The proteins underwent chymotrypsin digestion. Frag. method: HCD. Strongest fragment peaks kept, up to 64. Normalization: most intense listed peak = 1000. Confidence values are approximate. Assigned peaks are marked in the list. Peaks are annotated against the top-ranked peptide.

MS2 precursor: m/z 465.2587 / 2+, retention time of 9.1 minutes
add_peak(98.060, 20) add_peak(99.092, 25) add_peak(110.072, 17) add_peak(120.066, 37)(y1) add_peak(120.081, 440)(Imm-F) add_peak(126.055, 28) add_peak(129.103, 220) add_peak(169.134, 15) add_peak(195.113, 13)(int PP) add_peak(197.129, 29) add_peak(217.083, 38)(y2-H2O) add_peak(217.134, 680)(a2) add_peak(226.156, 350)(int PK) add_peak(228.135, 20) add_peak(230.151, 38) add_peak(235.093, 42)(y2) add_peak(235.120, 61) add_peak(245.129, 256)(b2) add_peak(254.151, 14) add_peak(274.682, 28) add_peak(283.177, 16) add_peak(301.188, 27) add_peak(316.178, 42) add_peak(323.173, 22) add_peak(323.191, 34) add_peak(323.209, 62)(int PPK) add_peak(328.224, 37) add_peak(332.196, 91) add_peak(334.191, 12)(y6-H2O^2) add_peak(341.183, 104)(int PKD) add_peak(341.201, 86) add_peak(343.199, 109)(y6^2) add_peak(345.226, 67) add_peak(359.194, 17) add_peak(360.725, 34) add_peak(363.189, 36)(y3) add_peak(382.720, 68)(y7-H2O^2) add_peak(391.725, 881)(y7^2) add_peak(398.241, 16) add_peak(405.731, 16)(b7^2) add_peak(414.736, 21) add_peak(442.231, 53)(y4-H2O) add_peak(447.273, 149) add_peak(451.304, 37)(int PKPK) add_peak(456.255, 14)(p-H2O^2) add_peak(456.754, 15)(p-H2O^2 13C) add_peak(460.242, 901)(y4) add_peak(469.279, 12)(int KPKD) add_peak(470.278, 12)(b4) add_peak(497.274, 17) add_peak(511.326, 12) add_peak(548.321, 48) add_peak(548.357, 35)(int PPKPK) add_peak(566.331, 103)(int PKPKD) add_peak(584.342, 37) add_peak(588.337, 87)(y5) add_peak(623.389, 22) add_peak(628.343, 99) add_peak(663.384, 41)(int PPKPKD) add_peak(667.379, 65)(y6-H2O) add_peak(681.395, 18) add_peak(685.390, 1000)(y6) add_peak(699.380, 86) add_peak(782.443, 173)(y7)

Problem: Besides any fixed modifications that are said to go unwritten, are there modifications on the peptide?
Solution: None.

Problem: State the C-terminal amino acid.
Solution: T, threonine.

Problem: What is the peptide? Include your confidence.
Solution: FPPKPKDT
How sure: high

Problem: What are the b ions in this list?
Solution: b2, b4 and b7.

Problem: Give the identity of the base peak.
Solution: The identity of the m/z 685.390 peak is y6: the last 6 residues (PKPKDT), charge 1+.

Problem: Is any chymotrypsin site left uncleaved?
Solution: No, none.

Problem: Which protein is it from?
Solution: Immunoglobulin gamma-1 heavy chain (P0DOX5), residues 245 to 252 (not unique: other genes encoding it, 4).